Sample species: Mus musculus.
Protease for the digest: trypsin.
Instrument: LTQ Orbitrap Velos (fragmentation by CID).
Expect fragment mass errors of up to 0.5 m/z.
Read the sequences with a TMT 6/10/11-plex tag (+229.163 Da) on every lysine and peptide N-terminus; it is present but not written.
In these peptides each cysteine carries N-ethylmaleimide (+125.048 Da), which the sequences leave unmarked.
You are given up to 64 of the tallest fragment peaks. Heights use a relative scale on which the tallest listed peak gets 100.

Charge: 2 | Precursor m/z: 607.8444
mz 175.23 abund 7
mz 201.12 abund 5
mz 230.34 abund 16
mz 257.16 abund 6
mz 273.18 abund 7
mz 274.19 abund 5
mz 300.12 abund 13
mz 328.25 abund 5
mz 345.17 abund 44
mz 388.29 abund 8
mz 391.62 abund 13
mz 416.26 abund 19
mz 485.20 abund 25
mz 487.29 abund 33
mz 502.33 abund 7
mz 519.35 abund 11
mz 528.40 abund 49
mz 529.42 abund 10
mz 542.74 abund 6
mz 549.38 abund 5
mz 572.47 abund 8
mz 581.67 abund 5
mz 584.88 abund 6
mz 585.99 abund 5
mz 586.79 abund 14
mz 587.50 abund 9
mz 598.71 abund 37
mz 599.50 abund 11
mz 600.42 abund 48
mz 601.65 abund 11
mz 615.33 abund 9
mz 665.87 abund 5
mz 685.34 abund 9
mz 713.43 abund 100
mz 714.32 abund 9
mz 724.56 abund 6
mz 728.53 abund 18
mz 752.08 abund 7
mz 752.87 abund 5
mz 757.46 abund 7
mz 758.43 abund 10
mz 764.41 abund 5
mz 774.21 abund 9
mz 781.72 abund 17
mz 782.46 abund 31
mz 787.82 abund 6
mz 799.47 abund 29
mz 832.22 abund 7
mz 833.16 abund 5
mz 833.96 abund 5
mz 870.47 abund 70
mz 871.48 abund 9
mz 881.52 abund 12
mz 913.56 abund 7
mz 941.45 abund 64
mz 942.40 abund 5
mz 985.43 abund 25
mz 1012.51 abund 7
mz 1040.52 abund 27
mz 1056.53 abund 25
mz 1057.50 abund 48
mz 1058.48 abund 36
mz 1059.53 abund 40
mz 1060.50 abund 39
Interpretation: DAALLCVR
Match confidence: high, 99%
Not ruled out: none
Chemical formula: C50[13C]4H92N13[15N]O15S
Precursor error: +4.2 ppm
Cleavages seen: 7 of 7
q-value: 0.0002
Precursor neutral mass: 1213.674 Da
Peak labels: y1 175.23; y2 274.19; y3 502.33; y4 615.33; y5 728.53; y6 799.47; y7 870.47; b1 345.17; b2 416.26; b3 487.29; b4 600.42; b5 713.43; b6 941.45; b7 1040.52; y2-NH3 257.16; y3-NH3 485.20; y6-NH3 782.46; a2 388.29; a6 913.56; a7 1012.51; precursor-H2O²⁺ 598.71; b5 M+1 714.32; y7 M+1 871.48; b6 M+1 942.40